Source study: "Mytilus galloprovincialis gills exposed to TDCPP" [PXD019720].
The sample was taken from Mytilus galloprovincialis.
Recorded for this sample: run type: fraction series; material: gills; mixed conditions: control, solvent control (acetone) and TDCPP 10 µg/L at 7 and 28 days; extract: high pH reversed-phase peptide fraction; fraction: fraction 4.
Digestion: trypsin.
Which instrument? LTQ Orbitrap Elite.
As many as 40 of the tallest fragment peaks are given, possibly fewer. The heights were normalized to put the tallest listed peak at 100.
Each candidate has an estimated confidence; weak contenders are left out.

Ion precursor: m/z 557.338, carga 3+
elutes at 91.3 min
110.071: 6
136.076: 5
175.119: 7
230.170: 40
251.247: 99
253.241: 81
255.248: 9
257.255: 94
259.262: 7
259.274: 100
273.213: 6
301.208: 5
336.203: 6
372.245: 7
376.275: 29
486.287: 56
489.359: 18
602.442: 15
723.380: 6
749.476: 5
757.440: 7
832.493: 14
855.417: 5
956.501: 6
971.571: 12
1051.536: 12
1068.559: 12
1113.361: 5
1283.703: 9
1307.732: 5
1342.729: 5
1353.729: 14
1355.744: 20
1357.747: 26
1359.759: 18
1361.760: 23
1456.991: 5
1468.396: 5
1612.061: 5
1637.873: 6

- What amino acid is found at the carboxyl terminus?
  Lysine, written K.

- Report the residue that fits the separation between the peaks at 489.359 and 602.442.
  The gap comes to 113.083. The residue that fits is leucine or isoleucine (L/I), residue mass 113.084.

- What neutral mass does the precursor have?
  It is 1668.992 Da, since (m/z − 1.00728) × 3 gives that value.

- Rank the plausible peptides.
  (tmt)-AANPVRDDLIK(tmt) (99%)

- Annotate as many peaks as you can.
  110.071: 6 n/a
136.076: 5 n/a
175.119: 7 n/a
230.170: 40 tag ion
251.247: 99 n/a
253.241: 81 n/a
255.248: 9 n/a
257.255: 94 n/a
259.262: 7 n/a
259.274: 100 n/a
273.213: 6 a(1)
301.208: 5 b(1)
336.203: 6 n/a
372.245: 7 b(2)
376.275: 29 y(1)
486.287: 56 b(3)
489.359: 18 y(2)
602.442: 15 y(3)
723.380: 6 n/a
749.476: 5 n/a
757.440: 7 n/a
832.493: 14 y(5)
855.417: 5 n/a
956.501: 6 n/a
971.571: 12 y(6)-NH3
1051.536: 12 b(8)-NH3
1068.559: 12 b(8)
1113.361: 5 n/a
1283.703: 9 n/a
1307.732: 5 n/a
1342.729: 5 n/a
1353.729: 14 n/a
1355.744: 20 n/a
1357.747: 26 n/a
1359.759: 18 n/a
1361.760: 23 n/a
1456.991: 5 n/a
1468.396: 5 n/a
1612.061: 5 n/a
1637.873: 6 n/a

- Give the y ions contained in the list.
  y1, y2, y3 and y5.

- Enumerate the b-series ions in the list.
  b1, b2, b3 and b8.

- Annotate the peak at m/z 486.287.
  The signal at m/z 486.287 is annotated b(3): the first 3 residues (AAN), charge 1+.

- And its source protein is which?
  Deoxyribose-phosphate aldolase (MGAL_10B078302, A0A8B6D0R4), residues 85 to 95.